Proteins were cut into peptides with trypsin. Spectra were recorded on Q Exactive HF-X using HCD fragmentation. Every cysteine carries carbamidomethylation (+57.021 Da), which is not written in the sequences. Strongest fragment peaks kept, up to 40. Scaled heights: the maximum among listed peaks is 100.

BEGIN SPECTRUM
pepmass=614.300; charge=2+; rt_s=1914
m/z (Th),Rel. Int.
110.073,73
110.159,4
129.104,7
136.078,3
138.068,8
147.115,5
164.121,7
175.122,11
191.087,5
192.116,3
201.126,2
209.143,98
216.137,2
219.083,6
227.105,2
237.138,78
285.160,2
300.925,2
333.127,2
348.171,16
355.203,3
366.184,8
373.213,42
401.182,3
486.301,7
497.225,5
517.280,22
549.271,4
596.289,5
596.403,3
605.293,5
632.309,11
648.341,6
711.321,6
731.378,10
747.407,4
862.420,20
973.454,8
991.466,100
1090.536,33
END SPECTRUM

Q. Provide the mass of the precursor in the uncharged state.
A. In daltons, 1226.585, from (m/z − 1.00728) × 2.

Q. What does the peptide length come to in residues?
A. Its length is 10 residues.

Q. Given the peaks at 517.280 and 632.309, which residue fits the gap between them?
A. The residue mass of aspartate (D) is 115.027, which matches the gap of 115.029.

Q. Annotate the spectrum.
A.
mz,ion
175.122,y1+
517.280,y4+
632.309,y5+
731.378,y6+
862.420,y7+
991.466,y8+
1090.536,y9+
237.138,b2+
366.184,b3+
497.225,b4+
596.289,b5+
711.321,b6+
401.182,y3-NH3+
973.454,y8-H2O+
348.171,b3-H2O+
209.143,a2+
605.293,precursor-H2O++
110.073,imm(H)

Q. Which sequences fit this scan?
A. HVEMVDVNER
How sure: very high

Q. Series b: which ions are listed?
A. b2, b3, b4, b5 and b6.